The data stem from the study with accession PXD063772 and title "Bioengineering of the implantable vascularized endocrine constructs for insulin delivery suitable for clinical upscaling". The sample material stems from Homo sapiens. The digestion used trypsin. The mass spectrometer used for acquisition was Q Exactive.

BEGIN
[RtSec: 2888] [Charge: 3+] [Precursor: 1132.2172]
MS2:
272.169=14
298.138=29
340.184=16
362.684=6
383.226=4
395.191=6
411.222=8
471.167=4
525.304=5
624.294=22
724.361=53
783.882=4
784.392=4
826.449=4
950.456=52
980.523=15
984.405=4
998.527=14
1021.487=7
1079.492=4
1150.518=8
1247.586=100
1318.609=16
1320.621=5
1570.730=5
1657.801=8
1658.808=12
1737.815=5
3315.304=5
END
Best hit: LGPVSALGMTAPEEDTPAPELAPEAPEPPEEPR
Probability: 90%
Other candidates: nothing close
Mods: none
Formula: C148H232N36O53S
Monoisotopic mass: 3393.6286 Da
Error: +0.3 ppm
Stretches of unproven order: L1-A6, L7-M9, T10-A11, P12-A18, P19-L21, P26-E27, P28-E31, P32-R33
Marked peaks:
y2: 272.17
int. APE: 298.14
int. PEL: 340.18
y6(2+): 362.68
int. PAPE: 395.19
int. APEL: 411.22
int. PEED: 471.17
b6: 525.30
y11(2+): 624.29
y6: 724.36
b9: 826.45
y8: 950.46
b11-18: 980.52
b11: 998.53
y9: 1021.49
y10: 1150.52
y11: 1247.59
y12: 1318.61
y15: 1657.80
y15 13C: 1658.81
b18: 1737.82